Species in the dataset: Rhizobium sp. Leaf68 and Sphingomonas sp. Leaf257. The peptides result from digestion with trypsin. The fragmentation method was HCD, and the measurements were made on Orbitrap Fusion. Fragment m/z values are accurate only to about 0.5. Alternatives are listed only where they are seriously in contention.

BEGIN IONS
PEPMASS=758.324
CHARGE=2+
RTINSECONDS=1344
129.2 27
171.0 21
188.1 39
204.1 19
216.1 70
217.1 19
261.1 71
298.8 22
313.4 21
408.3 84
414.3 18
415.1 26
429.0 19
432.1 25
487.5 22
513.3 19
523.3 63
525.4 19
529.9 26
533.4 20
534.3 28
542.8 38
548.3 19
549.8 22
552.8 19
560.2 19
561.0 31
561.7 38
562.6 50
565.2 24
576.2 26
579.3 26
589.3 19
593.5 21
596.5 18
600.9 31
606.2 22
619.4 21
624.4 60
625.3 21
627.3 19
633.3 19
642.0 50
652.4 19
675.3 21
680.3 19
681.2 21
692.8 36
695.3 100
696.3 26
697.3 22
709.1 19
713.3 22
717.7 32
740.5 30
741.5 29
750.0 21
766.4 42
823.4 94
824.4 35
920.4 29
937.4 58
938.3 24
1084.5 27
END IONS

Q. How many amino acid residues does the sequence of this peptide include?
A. 15 residues long.

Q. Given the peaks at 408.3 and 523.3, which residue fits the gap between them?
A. Spacing 115.0 -> aspartate (D), residue mass 115.0.

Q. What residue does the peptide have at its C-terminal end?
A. The residue is lysine (K).

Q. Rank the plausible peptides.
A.
  NTDTM[+15.9949]NGAATDFGGK, 0.99

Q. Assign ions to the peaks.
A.
- y2, 204.1
- y3, 261.1
- y4, 408.3
- y5, 523.3
- y6, 624.4
- y7, 695.3
- y8, 766.4
- y9, 823.4
- y10, 937.4
- y11, 1084.5
- y11++, 542.8
- y12++, 593.5
- b2, 216.1
- b4, 432.1
- b5, 579.3
- y1-H2O, 129.2
- y10-NH3, 920.4
- b4-H2O, 414.3
- b6-H2O, 675.3
- a2, 188.1
- y6 isotope, 625.3
- y7 isotope, 696.3
- y9 isotope, 824.4
- y10 isotope, 938.3

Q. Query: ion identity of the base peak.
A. The ion at m/z 695.3 is y7, corresponding to the last 7 residues (ATDFGGK), charge 1+.

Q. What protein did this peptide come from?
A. CsbD family protein (N4G62_04240, A0ABU5LMS8, Sphingomonas sanguinis), residues 2 to 16 (other genes whose proteins hold it: 4).

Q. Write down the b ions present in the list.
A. b2, b4 and b5.